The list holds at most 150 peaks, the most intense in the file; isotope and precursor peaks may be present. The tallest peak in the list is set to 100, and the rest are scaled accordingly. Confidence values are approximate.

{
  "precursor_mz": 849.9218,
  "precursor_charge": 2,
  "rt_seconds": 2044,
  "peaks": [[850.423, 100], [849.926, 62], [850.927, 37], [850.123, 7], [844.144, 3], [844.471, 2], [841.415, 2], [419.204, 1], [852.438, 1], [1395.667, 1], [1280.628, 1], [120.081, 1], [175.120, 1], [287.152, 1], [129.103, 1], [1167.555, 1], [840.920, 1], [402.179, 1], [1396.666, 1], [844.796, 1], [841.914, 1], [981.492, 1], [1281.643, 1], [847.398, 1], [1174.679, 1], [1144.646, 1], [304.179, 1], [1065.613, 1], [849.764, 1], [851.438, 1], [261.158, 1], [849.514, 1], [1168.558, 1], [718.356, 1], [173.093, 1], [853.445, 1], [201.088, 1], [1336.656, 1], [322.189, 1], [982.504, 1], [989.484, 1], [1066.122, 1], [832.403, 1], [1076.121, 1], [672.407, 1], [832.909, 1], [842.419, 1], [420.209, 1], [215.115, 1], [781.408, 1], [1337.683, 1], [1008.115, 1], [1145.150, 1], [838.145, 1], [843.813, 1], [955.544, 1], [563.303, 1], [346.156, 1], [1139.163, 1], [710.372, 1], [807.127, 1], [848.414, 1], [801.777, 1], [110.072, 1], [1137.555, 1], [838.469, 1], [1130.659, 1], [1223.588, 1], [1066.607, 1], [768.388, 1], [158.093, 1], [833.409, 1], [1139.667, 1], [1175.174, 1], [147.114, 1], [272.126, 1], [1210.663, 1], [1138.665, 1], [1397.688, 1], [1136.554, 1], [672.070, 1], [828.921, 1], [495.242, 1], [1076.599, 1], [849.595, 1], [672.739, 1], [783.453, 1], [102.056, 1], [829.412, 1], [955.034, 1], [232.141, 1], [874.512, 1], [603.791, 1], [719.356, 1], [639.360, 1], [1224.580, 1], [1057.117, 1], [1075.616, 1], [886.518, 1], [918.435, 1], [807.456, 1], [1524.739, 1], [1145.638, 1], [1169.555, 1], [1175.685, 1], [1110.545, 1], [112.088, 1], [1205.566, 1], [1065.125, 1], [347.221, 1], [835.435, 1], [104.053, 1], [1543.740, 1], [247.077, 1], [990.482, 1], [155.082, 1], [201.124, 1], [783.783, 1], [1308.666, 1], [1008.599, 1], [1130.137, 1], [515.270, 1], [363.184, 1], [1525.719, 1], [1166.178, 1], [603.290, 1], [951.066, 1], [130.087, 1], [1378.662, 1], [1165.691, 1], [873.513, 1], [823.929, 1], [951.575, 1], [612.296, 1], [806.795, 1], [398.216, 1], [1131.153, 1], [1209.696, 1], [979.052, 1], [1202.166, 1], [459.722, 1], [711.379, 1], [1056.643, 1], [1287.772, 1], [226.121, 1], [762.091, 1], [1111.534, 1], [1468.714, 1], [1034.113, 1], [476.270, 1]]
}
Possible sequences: {"FRDLGEEAAFSLMGR": "very high"}
Calculated monoisotopic mass: 1697.8195 Da; Intensity explained: 84%; Protein: Periplasmic [NiFe] hydrogenase large subunit (hysA, Q72AS3); Position in protein: 360-374; Organism: Nitratidesulfovibrio vulgaris; Measured neutral mass: 1697.829 Da
Assigned peaks:
102.056: imm. E
104.053: imm. M
112.088: imm. R-NH3
120.081: imm. F
158.093: y1-NH3
173.093: EA-CO internal
175.120: y1
201.088: EA internal
201.124: SL internal
215.115: y2-NH3
232.141: y2
272.126: EAA internal
287.152: b2-NH3
304.179: b2
346.156: y3-NH3
363.184: y3
402.179: b3-NH3
419.204: b3
420.209: b3 iso1
459.722: b8++
476.270: y4
495.242: b9++
515.270: b4-NH3
563.303: y5
603.290: b11-H2O++
603.791: b11-NH3++
612.296: b11++
710.372: y6
711.379: y6 iso1
718.356: b6
719.356: b6 iso1
781.408: y7
835.435: y8-NH3
840.920: parent-H2O++
841.415: parent-NH3++
841.914: parent-NH3++ iso1
842.419: parent-NH3++ iso2
847.398: b7
849.926: parent++
850.423: parent++ iso1
850.927: parent++ iso2
852.438: y8
853.445: y8 iso1
918.435: b8
981.492: y9
982.504: y9 iso1
989.484: b9
990.482: b9 iso1
1110.545: y10
1136.554: b10
1137.555: b10 iso1
1167.555: y11
1168.558: y11 iso1
1169.555: y11 iso2
1205.566: b11-H2O
1223.588: b11
1280.628: y12
1281.643: y12 iso1
1308.666: a12
1336.656: b12
1378.662: y13-NH3
1395.667: y13
1396.666: y13 iso1
1524.739: b14

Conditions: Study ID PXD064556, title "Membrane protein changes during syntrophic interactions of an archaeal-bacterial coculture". Organisms in this study: Nitratidesulfovibrio vulgaris str. Hildenborough and Methanococcus maripaludis S2. Recorded for this sample: material: whole cells; medium: CCMA medium, anaerobic, 37 °C; time: stationary phase. The digest was prepared with trypsin. Mass spectrometer: Orbitrap Exploris 480. Fragmentation method: HCD.